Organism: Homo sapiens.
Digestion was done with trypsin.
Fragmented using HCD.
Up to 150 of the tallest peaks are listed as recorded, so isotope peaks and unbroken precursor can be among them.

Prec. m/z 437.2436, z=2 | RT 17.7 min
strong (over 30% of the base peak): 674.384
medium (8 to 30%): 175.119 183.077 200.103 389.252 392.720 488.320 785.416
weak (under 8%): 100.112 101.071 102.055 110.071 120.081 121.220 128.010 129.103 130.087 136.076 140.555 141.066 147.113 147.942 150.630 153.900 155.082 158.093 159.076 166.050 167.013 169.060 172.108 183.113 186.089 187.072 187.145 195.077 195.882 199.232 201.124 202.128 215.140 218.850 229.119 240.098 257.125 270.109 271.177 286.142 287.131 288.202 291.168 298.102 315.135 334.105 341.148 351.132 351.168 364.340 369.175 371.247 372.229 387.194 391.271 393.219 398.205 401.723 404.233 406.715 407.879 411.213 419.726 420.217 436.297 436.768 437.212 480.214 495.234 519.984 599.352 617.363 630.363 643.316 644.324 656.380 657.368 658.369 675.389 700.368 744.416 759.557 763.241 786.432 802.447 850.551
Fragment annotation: [(101.071, "imm. Q"), (102.055, "imm. E"), (158.093, "y1-NH3"), (159.076, "int(GE-CO)"), (169.060, "int(GE-H2O)"), (172.108, "a2"), (175.119, "y1"), (183.077, "b2-NH3"), (183.113, "int(VT-H2O)"), (186.089, "int(QG)"), (187.072, "int(GE)"), (187.145, "int(TI-CO)"), (200.103, "b2"), (201.124, "int(VT)"), (202.128, "int(VT) isotope"), (215.140, "int(TI)"), (229.119, "int(EV)"), (240.098, "b3-NH3"), (257.125, "b3"), (271.177, "y2-NH3"), (286.142, "int(GEV)"), (288.202, "y2"), (389.252, "y3"), (392.720, "y7-H2O^2"), (393.219, "y7-H2O^2 isotope"), (401.723, "y7^2"), (488.320, "y4"), (599.352, "y5-H2O"), (617.363, "y5"), (656.380, "y6-H2O"), (674.384, "y6"), (675.389, "y6 isotope"), (785.416, "y7-NH3"), (802.447, "y7")]
Top candidate: AQGEVTIR
Confidence: 99%
Molecular formula: C36H64N12O13 | Error: +1.2 ppm | Explained intensity: 76% | Bonds covered: 7 of 7 | Order not fixed by the main ion series: none